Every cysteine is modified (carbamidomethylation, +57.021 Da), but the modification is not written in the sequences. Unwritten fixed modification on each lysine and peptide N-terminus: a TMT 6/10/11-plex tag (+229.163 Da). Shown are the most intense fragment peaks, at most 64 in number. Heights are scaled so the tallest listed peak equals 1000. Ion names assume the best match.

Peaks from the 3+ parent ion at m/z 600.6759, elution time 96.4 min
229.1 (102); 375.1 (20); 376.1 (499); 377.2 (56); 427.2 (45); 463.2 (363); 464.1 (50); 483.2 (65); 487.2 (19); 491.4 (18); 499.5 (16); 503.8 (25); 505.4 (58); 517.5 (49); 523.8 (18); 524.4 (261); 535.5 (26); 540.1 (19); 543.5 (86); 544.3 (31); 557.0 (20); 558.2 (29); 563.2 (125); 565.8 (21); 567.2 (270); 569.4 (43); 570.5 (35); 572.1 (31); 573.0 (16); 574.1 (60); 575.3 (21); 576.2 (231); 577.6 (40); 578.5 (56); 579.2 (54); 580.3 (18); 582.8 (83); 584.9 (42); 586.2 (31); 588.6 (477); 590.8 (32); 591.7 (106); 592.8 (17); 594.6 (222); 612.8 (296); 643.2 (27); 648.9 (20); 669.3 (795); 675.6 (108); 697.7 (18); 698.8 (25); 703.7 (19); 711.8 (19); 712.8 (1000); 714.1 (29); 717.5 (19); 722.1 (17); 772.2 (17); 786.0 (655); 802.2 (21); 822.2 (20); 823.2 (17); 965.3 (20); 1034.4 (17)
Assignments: {"b10++": 712.8, "b9++": 669.3, "y1": 376.1, "y2": 463.2, "b8++": 612.8, "y3": 576.2, "prec-H2O+++": 594.6, "b7++": 563.2, "y4": 675.6, "b6++": 483.2, "a3": 574.1, "y1 isotope": 377.2, "y2 isotope": 464.1, "y3-H2O": 558.2, "b5": 802.2}
Sequence: SWVSLYCVLSK
Chance of being right: 99%
Modifications: only the fixed ones; Chemical formula: C78[13C]8H136N16[15N]2O21S; Calculated mass: 1799.0057 Da; Error: +0.1 ppm; Backbone bonds with an ion: 6 of 10; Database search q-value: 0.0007; Species: Mus musculus; Measured neutral mass: 1799.006 Da; Stretches of unproven order: S1-L5

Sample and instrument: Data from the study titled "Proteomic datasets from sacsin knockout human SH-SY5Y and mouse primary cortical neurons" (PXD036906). Origin (species): Mus musculus. The proteins underwent trypsin digestion. Method used for fragmentation: CID. Fragment masses are of low resolution, good to about 0.5 m/z.